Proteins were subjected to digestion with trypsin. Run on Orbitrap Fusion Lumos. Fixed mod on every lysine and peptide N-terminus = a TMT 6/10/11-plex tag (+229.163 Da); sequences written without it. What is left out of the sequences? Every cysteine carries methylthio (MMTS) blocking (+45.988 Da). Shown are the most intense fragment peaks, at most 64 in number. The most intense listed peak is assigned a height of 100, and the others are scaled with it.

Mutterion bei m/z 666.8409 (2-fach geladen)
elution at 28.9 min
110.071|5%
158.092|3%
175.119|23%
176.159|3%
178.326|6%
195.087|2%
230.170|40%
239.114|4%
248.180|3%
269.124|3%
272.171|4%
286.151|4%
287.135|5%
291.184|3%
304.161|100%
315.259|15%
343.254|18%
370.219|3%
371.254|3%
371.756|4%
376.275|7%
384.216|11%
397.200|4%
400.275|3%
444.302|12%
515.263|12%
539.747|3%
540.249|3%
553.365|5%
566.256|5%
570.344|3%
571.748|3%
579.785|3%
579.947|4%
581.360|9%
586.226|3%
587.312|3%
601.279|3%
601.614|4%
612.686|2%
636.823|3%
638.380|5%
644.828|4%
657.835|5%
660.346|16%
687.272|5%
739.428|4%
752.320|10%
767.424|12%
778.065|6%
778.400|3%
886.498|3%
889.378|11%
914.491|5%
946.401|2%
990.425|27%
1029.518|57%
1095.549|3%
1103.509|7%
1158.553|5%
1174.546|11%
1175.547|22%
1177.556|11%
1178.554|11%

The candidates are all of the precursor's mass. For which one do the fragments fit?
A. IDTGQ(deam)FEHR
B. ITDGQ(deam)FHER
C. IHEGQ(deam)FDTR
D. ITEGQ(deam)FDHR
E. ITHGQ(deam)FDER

E, which is ITHGQ(deam)FDER.

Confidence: very strong, 99%
Ions assigned: y1 (175.119); y2 (304.161); y4 (566.256); y6 (752.320); y7 (889.378); y8 (990.425); b1 (343.254); b2 (444.302); b3 (581.360); b4 (638.380); b5 (767.424); b5^2 (384.216); b6 (914.491); b7 (1029.518); b7^2 (515.263); b8 (1158.553); b8^2 (579.785); y1-NH3 (158.092); y2-H2O (286.151); y2-NH3 (287.135); a1 (315.259); a3 (553.365); a5 (739.428); a6 (886.498); prec-H2O^2 (657.835); internal HG (195.087); internal TH (239.114); imm(H) (110.071); cleaved tag (230.170)